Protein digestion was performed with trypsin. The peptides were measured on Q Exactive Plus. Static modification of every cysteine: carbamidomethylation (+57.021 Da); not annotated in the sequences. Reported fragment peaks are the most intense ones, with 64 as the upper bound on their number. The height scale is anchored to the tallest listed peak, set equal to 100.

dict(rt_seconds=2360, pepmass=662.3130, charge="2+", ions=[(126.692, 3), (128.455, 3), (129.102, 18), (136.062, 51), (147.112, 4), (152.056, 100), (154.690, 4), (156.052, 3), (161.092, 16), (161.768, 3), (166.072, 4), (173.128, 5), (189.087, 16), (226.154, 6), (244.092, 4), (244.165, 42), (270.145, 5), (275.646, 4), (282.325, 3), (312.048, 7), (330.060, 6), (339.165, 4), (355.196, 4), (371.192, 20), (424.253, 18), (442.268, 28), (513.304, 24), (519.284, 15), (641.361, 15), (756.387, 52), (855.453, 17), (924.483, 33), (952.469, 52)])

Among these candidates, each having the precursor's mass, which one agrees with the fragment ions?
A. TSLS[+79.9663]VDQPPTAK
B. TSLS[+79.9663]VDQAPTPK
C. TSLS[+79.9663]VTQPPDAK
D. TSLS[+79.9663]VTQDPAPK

B: TSLS[+79.9663]VDQAPTPK. Matched b and y ions: 6 for A, 8 for B, 4 for C and 5 for D.

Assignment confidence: 99%
Interpreted peaks:
147.112 y1+
244.165 y2+
442.268 y4+
513.304 y5+
641.361 y6+
756.387 y7+
855.453 y8+
189.087 b2+
129.102 y1-H2O+
226.154 y2-H2O+
424.253 y4-H2O+
924.483 y9-H3PO4+
519.284 y10-H3PO4++
371.192 b4-H3PO4+
161.092 a2+
244.092 int DQ
270.145 int APT